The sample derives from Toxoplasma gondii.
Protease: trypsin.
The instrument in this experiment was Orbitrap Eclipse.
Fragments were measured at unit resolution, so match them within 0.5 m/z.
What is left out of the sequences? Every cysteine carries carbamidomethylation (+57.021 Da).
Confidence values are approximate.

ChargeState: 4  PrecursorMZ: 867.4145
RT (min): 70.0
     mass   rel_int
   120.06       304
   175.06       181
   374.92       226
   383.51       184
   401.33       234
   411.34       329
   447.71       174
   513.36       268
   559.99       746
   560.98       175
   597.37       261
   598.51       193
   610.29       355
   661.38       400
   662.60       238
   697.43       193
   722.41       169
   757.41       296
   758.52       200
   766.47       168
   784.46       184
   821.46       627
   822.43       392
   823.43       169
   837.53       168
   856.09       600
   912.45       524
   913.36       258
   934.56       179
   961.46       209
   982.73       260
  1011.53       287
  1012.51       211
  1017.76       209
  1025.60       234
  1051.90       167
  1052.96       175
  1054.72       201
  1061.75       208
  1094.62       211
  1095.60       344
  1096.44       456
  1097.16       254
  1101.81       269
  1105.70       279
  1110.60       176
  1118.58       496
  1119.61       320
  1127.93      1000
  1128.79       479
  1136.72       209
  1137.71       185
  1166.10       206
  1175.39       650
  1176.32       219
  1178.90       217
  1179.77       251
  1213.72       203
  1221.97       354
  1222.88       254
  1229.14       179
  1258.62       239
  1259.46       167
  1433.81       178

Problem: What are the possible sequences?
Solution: HGSEAQSSQLSTPSSLLSHVSVEPSLCGGQM[Oxidation]PR
Confidence in the match: 99%

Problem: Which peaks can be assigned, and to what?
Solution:
y1 +R 175.06
y6 661.38
y7 +C 821.46
y8 +L 934.56
y10 +PS 1118.58
y10^2 559.99
y13 +SVE 1433.81
y21^2 1127.93
y23^2 +ST 1221.97
b6 610.29
b7 +S 697.43
b8 +S 784.46
b9 +Q 912.45
b10 +L 1025.60
b10^2 513.36
b12 +ST 1213.72
b17^2 856.09
b20^2 +SHV 1017.76
b23^2 +SVE 1175.39
y3-H2O 401.33
b11-H2O 1094.62
b22-H2O^2 1101.81
b23-H2O^2 1166.10
b4 or y7^2 411.34
b22^2 or y32^3 1110.60
y7 M+1 822.43
b9 M+1 913.36
y10 M+1 1119.61

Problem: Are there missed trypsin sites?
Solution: None.